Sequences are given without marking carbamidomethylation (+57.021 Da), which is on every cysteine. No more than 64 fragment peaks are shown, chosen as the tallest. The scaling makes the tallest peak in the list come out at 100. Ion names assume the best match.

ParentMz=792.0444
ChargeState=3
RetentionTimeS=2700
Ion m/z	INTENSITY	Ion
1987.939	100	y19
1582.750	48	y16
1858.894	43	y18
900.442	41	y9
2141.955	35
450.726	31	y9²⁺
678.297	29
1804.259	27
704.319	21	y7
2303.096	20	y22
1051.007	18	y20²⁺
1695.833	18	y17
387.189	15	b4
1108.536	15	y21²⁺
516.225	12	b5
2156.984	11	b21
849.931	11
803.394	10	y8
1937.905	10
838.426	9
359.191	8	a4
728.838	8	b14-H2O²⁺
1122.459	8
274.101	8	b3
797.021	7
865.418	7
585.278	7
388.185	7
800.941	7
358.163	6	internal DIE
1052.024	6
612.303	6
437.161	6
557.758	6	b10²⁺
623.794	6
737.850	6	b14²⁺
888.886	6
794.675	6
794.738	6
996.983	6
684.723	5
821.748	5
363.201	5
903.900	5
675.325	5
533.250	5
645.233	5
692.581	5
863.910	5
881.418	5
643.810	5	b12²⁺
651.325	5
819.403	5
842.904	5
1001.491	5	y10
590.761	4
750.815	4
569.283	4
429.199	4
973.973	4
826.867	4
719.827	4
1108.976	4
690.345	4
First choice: ASDIEYINAHATSTPVGDANEAK - confident, 99%
PTMs: none | Molecular formula: C100H156N28O39 | Calculated mass: 2373.1084 Da | Matched intensity: 59% | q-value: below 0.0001

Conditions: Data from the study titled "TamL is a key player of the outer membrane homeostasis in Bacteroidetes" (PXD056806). This one is from Flavobacterium johnsoniae. Sample details: medium: CYE medium. The peptides result from digestion with trypsin. Data acquired on timsTOF Pro.